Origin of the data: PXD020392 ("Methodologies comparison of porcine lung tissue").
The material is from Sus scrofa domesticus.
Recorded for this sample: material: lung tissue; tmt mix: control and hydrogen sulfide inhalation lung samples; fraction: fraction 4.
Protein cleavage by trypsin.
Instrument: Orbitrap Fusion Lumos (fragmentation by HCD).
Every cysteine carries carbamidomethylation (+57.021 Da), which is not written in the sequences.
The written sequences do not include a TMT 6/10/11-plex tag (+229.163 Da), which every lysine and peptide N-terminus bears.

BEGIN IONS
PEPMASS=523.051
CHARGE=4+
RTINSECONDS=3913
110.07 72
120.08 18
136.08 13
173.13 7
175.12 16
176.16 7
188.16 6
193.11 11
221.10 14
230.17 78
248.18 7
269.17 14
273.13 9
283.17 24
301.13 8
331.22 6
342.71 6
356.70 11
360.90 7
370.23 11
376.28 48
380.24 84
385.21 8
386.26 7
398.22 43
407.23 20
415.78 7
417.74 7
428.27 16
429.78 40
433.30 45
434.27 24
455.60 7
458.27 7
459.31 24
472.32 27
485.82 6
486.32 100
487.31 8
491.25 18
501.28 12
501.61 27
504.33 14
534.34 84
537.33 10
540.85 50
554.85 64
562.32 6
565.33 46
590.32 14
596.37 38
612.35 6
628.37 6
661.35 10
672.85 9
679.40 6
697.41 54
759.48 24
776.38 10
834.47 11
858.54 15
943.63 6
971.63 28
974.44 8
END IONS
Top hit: KGDVLHM[Oxidation]HYTGK [99%]
Mods: oxidation on M7; Molecular formula: C85[13C]12H156N21[15N]3O24S; Theoretical neutral mass: 2088.1759 Da; Explained intensity: 56%; Protein match: peptidylprolyl isomerase (FKBP2, A0A8D1UYF8); Protein positions: 46-57; Species: Sus scrofa; Neutral mass: 2088.175 Da
Ions assigned: 376.28 = y1; 433.30 = y2; 534.34 = y3; 697.41 = y4; 834.47 = y5; 417.74 = y5++; 759.48 = b3; 380.24 = b3++; 858.54 = b4; 429.78 = b4++; 971.63 = b5; 486.32 = b5++; 554.85 = b6++; 370.23 = b6+++; 628.37 = b7++; 679.40 = y4-H2O; 943.63 = a5; 273.13 = internal HY-CO; 301.13 = internal HY; 110.07 = H immonium; 136.08 = Y immonium; 230.17 = cleaved tag